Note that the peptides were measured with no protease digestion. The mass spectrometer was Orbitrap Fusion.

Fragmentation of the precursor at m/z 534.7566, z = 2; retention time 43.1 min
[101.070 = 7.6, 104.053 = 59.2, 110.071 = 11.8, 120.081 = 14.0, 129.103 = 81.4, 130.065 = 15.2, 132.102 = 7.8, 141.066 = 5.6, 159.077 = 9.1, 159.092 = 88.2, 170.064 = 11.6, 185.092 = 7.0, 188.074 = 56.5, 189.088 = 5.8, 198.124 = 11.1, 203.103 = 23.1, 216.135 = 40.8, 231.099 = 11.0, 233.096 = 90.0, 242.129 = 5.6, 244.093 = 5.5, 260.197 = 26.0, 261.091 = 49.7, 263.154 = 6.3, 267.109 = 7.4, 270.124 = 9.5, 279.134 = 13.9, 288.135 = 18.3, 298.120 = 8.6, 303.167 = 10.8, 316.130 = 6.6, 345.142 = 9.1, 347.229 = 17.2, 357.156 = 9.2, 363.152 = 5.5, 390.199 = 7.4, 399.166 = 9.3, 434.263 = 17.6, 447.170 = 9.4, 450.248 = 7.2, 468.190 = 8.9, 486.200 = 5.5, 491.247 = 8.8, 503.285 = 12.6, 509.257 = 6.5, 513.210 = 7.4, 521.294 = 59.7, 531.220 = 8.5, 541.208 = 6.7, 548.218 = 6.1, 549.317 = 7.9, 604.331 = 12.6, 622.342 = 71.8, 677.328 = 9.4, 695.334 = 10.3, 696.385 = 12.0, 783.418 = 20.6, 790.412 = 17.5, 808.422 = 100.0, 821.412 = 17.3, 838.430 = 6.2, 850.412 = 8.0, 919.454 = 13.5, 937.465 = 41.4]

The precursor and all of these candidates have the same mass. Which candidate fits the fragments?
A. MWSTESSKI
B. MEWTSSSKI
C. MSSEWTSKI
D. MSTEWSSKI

B fits best. A count of matched b and y ions gives 5 for A, 11 for B, 4 for C and 5 for D.

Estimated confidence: 99%
Fragment annotation: 104.053 -> immonium M, 132.102 -> y(1), 159.092 -> immonium W, 189.088 -> internal TS, 198.124 -> internal SK-18, 216.135 -> internal SK, 233.096 -> a(2), 260.197 -> y(2), 261.091 -> b(2), 270.124 -> internal WT-18, 288.135 -> internal WT, 298.120 -> internal EW-18, 303.167 -> internal SSK, 316.130 -> internal EW, 347.229 -> y(3), 363.152 -> internal TSSS, 390.199 -> internal SSSK, 434.263 -> y(4), 447.170 -> b(3), 503.285 -> y(5)-18, 521.294 -> y(5), 548.218 -> b(4), 604.331 -> y(6)-18, 622.342 -> y(6), 790.412 -> y(7)-18, 808.422 -> y(7), 919.454 -> y(8)-18, 937.465 -> y(8)
Another precursor seems to contribute: GTQSFVFQR/2 at m/z 535.28, with 159.077 -> b(2), 450.248 -> y(3), 549.317 -> y(4), 696.385 -> y(5), 783.418 -> y(6)